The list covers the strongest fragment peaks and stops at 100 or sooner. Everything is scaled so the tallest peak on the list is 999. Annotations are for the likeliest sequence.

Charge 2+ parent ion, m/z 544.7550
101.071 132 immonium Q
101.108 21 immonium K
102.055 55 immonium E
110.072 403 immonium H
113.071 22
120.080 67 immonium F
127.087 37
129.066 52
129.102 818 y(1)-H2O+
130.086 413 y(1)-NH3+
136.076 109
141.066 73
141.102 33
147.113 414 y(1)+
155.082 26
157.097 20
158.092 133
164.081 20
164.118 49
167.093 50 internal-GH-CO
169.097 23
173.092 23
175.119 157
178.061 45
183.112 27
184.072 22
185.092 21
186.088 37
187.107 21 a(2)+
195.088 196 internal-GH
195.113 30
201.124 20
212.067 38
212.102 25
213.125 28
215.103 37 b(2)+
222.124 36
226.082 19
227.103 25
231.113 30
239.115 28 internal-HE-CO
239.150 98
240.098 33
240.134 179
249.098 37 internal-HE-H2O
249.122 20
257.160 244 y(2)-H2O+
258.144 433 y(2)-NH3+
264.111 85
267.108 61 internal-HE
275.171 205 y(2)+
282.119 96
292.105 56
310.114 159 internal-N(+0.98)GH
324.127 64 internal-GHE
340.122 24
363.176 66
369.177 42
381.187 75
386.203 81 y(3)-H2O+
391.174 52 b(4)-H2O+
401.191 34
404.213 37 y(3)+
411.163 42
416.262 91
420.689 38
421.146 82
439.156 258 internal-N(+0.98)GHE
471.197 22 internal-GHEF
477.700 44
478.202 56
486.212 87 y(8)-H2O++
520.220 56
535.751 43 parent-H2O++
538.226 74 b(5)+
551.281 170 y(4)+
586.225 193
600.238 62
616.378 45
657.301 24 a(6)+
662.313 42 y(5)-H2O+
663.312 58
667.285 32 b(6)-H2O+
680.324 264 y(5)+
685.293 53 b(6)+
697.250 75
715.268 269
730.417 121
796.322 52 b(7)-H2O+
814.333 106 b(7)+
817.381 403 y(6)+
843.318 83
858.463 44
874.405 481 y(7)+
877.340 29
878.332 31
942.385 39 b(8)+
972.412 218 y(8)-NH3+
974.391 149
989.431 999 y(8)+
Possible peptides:
1. VN(+0.98)GHEFEQK [very strong]
Error: +1.8 ppm; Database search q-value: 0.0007; Precursor neutral mass: 1087.495 Da

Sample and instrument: The enzyme used for digestion was trypsin. Mass spectrometer used: Q Exactive. Peaks come from MaxQuant's processed lists, in which most multiply charged fragments are given as 1+.